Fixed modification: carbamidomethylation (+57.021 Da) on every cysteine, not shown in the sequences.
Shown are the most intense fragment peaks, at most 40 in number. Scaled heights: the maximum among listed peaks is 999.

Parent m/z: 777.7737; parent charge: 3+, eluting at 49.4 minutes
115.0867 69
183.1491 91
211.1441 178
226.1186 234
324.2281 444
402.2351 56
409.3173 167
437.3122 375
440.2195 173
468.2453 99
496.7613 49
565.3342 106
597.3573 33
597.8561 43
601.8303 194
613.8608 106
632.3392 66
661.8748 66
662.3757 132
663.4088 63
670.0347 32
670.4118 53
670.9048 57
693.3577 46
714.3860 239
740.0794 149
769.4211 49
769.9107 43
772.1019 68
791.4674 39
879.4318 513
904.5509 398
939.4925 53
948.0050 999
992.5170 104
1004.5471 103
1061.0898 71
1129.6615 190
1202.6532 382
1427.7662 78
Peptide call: LPLLPELQPQPLLPQHDSPAK
Probability correct: 85%
PTMs: none | Calculated mass: 2330.2998 Da | Precursor error: -0.2 ppm | Backbone bonds with an ion: 10 of 20 | Measured neutral mass: 2330.299 Da
Ions assigned: [(183.15, "a2"), (211.14, "b2"), (226.12, "int QP"), (324.23, "b3"), (402.24, "y4"), (409.32, "a4"), (437.31, "b4"), (440.22, "y8^2"), (468.25, "int PELQ"), (496.76, "y9^2"), (601.83, "y11^2"), (663.41, "b6"), (670.03, "y18^3"), (693.36, "int PELQPQ"), (714.39, "y13^2"), (740.08, "y20^3"), (772.10, "p-NH3^3"), (879.43, "y8"), (904.55, "b8"), (939.49, "y17-NH3^2"), (948.01, "y17^2"), (992.52, "y9"), (1004.55, "y18^2"), (1061.09, "y19^2"), (1129.66, "b10"), (1202.65, "y11"), (1427.77, "y13")]

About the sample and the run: Recorded for this sample: run type: standard. Fragmentation: HCD. Sample: chemically synthesised peptides.